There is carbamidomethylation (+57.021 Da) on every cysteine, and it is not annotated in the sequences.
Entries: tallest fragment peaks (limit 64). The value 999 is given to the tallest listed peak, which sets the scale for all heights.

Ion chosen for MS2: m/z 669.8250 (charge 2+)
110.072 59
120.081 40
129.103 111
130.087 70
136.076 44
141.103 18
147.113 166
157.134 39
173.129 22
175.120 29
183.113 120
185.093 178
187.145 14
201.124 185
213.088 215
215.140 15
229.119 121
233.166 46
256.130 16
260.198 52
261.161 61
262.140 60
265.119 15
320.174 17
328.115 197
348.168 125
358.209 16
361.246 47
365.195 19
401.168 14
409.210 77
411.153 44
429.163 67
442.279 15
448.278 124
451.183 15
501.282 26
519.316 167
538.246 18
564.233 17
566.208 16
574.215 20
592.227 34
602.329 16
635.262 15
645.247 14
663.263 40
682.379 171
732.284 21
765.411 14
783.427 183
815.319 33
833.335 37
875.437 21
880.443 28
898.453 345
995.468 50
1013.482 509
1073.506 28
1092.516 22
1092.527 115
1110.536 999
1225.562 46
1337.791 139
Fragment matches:
129.10: y1-H2O
130.09: y1-NH3
136.08: imm. Y
147.11: y1
185.09: int DP-CO
187.15: int TL-CO
201.12: a2
213.09: int DP
215.14: int TL
229.12: b2
260.20: y2
265.12: int TY
328.12: int DPD
361.25: y3
429.16: int PDDT
448.28: y4
451.18: int DTYA
519.32: y5
592.23: int PDDTY
663.26: int PDDTYA
682.38: y6
765.41: y7-H2O
783.43: y7
880.44: y8-H2O
898.45: y8
995.47: y9-H2O
1013.48: y9
1092.52: y10-H2O
1110.54: y10
1225.56: y11
Sequence: LDPDDTYASTLK (prob. 99%)
Molecular formula: C58H91N13O23
Calculated mass: 1337.6351 Da
Precursor mass error: +0.3 ppm
Share of listed intensity explained: 76%
Cleavages seen: 11 of 11
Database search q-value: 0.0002
Source protein: Glucose-6-phosphate dehydrogenase subunit (SRIMR7_31465, A0ABY3Z8Q1)
Protein's organism: Streptomyces rimosus
Precursor neutral mass: 1337.635 Da
Residues the ladder does not order: none

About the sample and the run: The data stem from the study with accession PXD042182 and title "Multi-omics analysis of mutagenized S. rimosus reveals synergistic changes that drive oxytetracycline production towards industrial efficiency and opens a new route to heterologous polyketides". The sample analysed here came from Streptomyces rimosus subsp. rimosus. The sample: material: cells. Proteolysis: trypsin. MS instrument: Q Exactive HF. These are deconvoluted peaks, so an ion of higher charge, the precursor included, can appear at its 1+ m/z.